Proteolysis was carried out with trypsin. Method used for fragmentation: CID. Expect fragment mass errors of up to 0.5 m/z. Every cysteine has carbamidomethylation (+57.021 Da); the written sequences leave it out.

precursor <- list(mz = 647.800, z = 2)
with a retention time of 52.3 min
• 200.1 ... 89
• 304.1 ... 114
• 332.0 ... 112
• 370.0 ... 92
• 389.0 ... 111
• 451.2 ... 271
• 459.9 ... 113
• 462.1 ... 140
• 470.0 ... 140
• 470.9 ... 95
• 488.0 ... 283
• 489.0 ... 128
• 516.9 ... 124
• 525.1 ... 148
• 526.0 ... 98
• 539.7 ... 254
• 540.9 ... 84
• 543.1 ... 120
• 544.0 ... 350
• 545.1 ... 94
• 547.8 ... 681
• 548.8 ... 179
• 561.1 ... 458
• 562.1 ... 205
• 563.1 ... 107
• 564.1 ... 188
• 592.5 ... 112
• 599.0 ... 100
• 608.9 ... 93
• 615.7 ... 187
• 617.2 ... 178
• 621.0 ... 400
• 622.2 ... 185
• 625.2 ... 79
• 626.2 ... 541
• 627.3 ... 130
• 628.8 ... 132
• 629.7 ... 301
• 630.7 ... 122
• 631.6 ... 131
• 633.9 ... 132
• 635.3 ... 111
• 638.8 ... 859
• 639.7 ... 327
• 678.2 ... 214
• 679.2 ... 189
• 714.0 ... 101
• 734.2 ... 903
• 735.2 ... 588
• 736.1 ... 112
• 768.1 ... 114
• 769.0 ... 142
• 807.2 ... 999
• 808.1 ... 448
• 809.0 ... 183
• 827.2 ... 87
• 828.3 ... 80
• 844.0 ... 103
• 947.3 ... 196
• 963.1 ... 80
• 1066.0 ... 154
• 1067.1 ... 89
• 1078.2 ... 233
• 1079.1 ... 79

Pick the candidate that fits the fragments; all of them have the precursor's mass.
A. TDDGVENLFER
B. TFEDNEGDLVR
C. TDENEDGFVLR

Answer: A

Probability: 0.99
Peak identities: y6 = 807.2 | precursor-18^2+ = 638.8 | y6 isotope = 808.1 | b5 = 488.0 | y3 = 451.2 | y9^2+ = 539.7 | y5 = 678.2 | y4 = 564.1 | b6 = 617.2 | b5-18 = 470.0 | y2 = 304.1 | b3 = 332.0 | b4 = 389.0 | b7-17 = 714.0 | b6-18 = 599.0 | b8-17 = 827.2